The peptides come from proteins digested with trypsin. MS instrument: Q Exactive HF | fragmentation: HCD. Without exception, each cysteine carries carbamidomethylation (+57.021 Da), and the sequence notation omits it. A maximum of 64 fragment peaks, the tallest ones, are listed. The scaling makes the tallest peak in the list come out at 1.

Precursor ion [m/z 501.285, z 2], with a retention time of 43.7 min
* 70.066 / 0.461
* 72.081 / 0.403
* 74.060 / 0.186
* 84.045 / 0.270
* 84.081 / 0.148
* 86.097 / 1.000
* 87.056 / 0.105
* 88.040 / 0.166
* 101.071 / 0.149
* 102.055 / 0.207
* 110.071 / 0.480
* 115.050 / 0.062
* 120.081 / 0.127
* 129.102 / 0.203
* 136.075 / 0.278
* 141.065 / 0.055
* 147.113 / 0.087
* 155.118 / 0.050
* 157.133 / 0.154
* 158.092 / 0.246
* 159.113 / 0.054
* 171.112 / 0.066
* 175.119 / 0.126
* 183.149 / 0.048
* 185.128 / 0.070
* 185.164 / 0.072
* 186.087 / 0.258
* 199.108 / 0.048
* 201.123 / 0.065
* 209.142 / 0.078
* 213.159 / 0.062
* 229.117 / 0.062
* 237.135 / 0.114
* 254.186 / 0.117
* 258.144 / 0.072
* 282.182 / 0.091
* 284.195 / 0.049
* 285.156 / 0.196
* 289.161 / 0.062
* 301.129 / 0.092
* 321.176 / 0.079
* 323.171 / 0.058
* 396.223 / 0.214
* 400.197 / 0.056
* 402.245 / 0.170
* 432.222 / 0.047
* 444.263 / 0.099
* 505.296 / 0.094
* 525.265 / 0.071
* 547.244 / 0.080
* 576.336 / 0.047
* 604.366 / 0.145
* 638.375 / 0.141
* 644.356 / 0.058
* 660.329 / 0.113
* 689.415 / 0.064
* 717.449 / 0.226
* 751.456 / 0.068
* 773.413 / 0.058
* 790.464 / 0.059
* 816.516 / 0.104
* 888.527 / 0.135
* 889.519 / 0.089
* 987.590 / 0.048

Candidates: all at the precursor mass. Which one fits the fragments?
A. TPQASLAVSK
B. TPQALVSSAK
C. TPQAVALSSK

The peptide is TPQAVALSSK (C).

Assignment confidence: secure, 99%
Labelled peaks:
70.066,immonium P
72.081,immonium V
74.060,a1+
84.045,immonium Q-NH3
84.081,immonium K-NH3
86.097,immonium L/I
101.071,immonium Q
129.102,y1-H2O+
147.113,y1+
171.112,a2+
199.108,b2+
284.195,int. VAL
321.176,y3+
396.223,int. PQAV
505.296,y5+
604.366,y6+